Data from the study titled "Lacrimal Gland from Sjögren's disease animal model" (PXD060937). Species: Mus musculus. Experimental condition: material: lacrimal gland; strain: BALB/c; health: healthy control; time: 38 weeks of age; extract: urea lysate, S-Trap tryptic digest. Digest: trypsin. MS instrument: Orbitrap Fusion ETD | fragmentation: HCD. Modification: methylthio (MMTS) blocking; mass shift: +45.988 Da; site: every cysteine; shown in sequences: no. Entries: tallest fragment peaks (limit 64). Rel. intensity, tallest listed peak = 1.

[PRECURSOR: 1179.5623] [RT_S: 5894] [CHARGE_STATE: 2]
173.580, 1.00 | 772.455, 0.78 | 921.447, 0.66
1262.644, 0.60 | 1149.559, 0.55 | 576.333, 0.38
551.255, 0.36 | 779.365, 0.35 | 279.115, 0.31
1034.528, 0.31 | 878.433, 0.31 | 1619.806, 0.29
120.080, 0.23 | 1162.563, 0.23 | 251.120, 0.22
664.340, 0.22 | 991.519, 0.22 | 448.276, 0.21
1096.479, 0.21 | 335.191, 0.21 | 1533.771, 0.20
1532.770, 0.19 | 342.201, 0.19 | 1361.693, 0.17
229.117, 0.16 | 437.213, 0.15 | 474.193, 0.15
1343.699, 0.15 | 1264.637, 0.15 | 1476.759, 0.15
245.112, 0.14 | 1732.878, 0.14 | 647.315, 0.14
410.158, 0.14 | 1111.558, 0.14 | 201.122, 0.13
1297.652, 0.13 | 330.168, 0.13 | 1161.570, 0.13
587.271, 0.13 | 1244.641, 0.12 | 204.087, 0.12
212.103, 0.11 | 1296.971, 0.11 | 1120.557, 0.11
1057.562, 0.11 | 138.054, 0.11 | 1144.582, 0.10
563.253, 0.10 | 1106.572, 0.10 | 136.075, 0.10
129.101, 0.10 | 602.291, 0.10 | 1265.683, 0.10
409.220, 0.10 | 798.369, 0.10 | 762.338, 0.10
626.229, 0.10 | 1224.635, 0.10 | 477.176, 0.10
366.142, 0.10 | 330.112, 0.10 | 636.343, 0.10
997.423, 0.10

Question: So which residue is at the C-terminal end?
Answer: Lysine, written K.

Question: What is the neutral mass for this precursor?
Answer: A neutral mass of 2357.110 Da follows from (m/z − 1.00728) × 2.

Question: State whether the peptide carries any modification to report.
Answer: No modification to report.

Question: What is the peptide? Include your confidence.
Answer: MFMSELSGNVIDICPVGALTSK, 0.99

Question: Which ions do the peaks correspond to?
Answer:
- 335.191: y3
- 448.276: y4
- 576.333: y6
- 772.455: y8
- 921.447: y9
- 1034.528: y10
- 1149.559: y11
- 1262.644: y12
- 1361.693: y13
- 1532.770: y15
- 1619.806: y16
- 1732.878: y17
- 279.115: b2
- 410.158: b3
- 626.229: b5
- 997.423: b9
- 1096.479: b10
- 129.101: y1-H2O
- 1244.641: y12-H2O
- 1343.699: y13-H2O
- 251.120: a2
- 201.122: int(LS)
- 229.117: int(ID)
- 342.201: int(IDI)
- 120.080: Imm-F
- 1533.771: y15 isotope

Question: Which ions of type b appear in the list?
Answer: b2, b3, b5, b9 and b10.

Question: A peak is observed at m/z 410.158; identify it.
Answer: Ion b3 is the peak at m/z 410.158: the first 3 residues (MFM), charge 1+.

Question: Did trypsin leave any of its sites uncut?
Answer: Missed cleavages: none.